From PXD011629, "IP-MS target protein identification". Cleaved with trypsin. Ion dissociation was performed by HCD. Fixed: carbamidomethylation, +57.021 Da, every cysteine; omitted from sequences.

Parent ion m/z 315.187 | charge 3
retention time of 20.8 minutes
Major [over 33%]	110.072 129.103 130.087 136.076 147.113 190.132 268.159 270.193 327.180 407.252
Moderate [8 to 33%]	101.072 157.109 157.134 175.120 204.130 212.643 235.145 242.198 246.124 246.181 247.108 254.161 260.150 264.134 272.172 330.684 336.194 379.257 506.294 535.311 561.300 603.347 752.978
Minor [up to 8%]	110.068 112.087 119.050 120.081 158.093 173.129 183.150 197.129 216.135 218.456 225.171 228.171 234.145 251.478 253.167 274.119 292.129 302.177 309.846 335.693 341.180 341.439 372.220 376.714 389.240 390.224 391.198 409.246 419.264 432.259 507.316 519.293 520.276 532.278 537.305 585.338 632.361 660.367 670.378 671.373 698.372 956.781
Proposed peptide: RLHQYVK (0.99)
Mods: none | Explained intensity: 63% | Bond coverage: 5 of 6 | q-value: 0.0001 | Protein's organism: Homo sapiens | Residues the ladder does not order: R1-L2
Peak annotations: imm(Q) = 101.072, imm(H) = 110.072, imm(R-NH3) = 112.087, y1-H2O = 129.103, y1-NH3 = 130.087, imm(Y) = 136.076, y1 = 147.113, b3 2+ = 204.130, y2-H2O = 228.171, a2 = 242.198, y2 = 246.181, b2-NH3 = 253.167, int(QY-CO) = 264.134, b4 2+ = 268.159, b2 = 270.193, int(QY) = 292.129, b5-NH3 2+ = 341.180, a3 = 379.257, b3-H2O = 389.240, b3-NH3 = 390.224, int(QYV) = 391.198, b3 = 407.252, y3 = 409.246, a4 = 507.316, y4-H2O = 519.293, y4-NH3 = 520.276, b4 = 535.311, y4 = 537.305, a5 = 670.378, b5 = 698.372